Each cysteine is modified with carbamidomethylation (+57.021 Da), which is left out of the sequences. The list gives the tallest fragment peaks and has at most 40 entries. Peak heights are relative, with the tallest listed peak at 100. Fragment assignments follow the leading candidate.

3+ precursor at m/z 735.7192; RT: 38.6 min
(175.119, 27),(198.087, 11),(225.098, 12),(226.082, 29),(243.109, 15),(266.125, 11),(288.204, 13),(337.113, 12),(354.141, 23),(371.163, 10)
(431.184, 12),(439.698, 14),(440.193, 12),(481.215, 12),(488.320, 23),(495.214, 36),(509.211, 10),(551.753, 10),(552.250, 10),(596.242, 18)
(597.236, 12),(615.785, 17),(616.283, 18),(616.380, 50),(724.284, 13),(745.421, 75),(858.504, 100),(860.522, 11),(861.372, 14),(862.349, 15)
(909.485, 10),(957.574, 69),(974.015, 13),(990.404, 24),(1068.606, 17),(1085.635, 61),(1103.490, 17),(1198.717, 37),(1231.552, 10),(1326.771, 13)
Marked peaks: 175.119 (y1), 288.204 (y2), 488.320 (y4), 616.380 (y5), 745.421 (y6), 858.504 (y7), 957.574 (y8), 1085.635 (y9), 1198.717 (y10), 1326.771 (y11), 243.109 (b2), 440.193 (b7 2+), 1068.606 (y9-NH3), 909.485 (y15-NH3 2+), 225.098 (b2-H2O), 226.082 (b2-NH3), 354.141 (b3-NH3), 481.215 (b4-H2O), 596.242 (b5-H2O), 862.349 (b7-NH3), 431.184 (b7-H2O 2+), 990.404 (b8-NH3), 495.214 (b8-H2O 2+), 1103.490 (b9-NH3), 551.753 (b9-H2O 2+), 552.250 (b9-NH3 2+), 1231.552 (b10-NH3), 615.785 (b10-H2O 2+), 266.125 (internal QH), 509.211 (internal QDQH), 616.283 (b10-H2O 2+ M+1)
Plausible peptides:
1. QNQQDQHQIQVLEQSILR - 0.99
Modifications: none
Monoisotopic mass: 2204.1298 Da
Explained intensity: 88%
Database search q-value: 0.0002
Measured neutral mass: 2204.136 Da
Stretches of unproven order: Q1-N2, Q3-H7, S15-I16

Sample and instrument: The sample is from Sus scrofa domesticus. Recorded for this sample: material: decellularized heart extracellular matrix hydrogel. Cleaved with trypsin. The measurements used Q Exactive HF as the mass spectrometer and HCD for fragmentation.